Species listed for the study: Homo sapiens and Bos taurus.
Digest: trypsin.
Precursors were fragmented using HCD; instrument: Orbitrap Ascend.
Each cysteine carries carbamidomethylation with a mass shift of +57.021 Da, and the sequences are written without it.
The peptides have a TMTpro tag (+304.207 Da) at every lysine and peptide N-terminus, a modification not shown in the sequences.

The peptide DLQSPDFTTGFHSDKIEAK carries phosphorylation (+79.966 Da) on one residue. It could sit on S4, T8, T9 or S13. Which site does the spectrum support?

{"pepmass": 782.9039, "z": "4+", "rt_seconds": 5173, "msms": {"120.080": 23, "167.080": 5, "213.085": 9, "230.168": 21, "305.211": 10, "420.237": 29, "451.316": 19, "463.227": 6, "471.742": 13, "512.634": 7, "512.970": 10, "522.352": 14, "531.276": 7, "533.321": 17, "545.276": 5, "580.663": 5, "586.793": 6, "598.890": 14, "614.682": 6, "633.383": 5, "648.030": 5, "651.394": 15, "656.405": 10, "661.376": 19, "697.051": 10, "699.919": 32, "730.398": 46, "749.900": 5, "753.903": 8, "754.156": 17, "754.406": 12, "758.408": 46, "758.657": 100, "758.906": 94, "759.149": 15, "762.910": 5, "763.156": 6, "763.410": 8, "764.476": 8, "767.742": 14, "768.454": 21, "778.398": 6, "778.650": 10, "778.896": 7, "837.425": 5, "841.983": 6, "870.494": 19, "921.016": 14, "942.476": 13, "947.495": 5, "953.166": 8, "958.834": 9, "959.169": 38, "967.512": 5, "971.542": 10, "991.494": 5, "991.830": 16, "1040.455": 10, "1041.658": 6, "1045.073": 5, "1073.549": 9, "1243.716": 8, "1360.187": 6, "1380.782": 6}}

The fragment evidence, y13 3+ at 697.051, y15 3+ at 767.742 and b6 at 1040.455, agrees with S4 but not with T8. The evidence from y13 3+ at 697.051, y15 3+ at 767.742 and y11 2+ at 921.016 fits S4 and not T9. When tested against y7 2+ at 699.919, y8 2+ at 768.454 and y10 2+ at 870.494, the placement at S4 holds and the placement at S13 does not. The modified residue is S4: DLQS(ph)PDFTTGFHSDKIEAK.

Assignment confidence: 99%
Labelled peaks: 758.66 = precursor-H3PO4 4+ isotope | 758.91 = precursor-H3PO4 4+ 2nd isotope | 730.40 = b4-H3PO4 | 758.41 = precursor-H3PO4 4+ | 699.92 = y7 2+ | 420.24 = b1 | 120.08 = imm(F) | 768.45 = y8 2+ | 870.49 = y10 2+ | 451.32 = y1 | 661.38 = b3 | 533.32 = b2 | 651.39 = y3 | 522.35 = y2 | 598.89 = y5 2+ | 767.74 = y15 3+ | 921.02 = y11 2+ | 942.48 = b6-H3PO4 | 697.05 = y13 3+ | 656.41 = y6 2+ | 778.65 = precursor-NH3 4+ | 1040.46 = b6 | 305.21 = intact tag | 512.97 = y8 3+ isotope | 971.54 = y12 2+ | 213.09 = int. PD | 764.48 = y4 | 778.90 = precursor-NH3 4+ isotope | 512.63 = y8 3+ | 841.98 = y9 2+ | 778.40 = precursor-H2O 4+ | 648.03 = y12 3+ | 580.66 = y10 3+ | 633.38 = a3 | 1045.07 = y13 2+